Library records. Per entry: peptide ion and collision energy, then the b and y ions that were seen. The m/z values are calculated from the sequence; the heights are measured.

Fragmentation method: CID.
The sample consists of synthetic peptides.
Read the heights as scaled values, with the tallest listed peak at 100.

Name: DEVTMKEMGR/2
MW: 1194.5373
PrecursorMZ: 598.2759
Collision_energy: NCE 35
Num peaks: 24
175.119 4 y(1)
232.140 7 y(2)
245.077 56 b(2)
310.663 4 y(5)^2+
344.145 15 b(3)
352.668 7 b(6)^2+
363.181 37 y(3)
376.183 11 y(6)^2+
417.189 11 b(7)^2+
426.707 74 y(7)^2+
445.193 26 b(4)
476.241 96 y(8)^2+
482.709 7 b(8)^2+
492.223 67 y(4)
511.220 19 b(9)^2+
540.762 100 y(9)^2+
576.233 93 b(5)
620.318 70 y(5)
704.328 7 b(6)
751.359 59 y(6)
833.371 22 b(7)
852.407 100 y(7)
951.475 19 y(8)
1021.433 7 b(9)

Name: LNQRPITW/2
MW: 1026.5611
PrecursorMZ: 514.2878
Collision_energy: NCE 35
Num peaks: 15
205.097 52 y(1)
228.134 17 b(2)
306.145 66 y(2)
356.193 7 b(3)
361.719 2 b(6)^2+
400.724 6 y(6)^2+
412.243 33 b(7)^2+
419.229 5 y(3)
457.746 19 y(7)^2+
609.347 2 b(5)
672.383 22 y(5)
722.431 72 b(6)
800.441 42 y(6)
823.478 100 b(7)
914.484 5 y(7)

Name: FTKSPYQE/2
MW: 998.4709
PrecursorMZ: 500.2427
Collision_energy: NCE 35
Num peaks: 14
148.060 10 y(1)
249.123 37 b(2)
276.119 12 y(2)
362.687 5 b(6)^2+
377.218 20 b(3)
426.716 78 b(7)^2+
439.182 5 y(3)
464.250 15 b(4)
536.235 15 y(4)
561.303 5 b(5)
623.267 41 y(5)
724.366 37 b(6)
751.362 100 y(6)
852.425 61 b(7)

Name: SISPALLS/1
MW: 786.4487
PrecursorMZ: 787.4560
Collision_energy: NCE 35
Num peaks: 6
456.245 7 b(5)
500.308 80 y(5)
569.329 45 b(6)
587.340 37 y(6)
682.413 100 b(7)
700.424 1 y(7)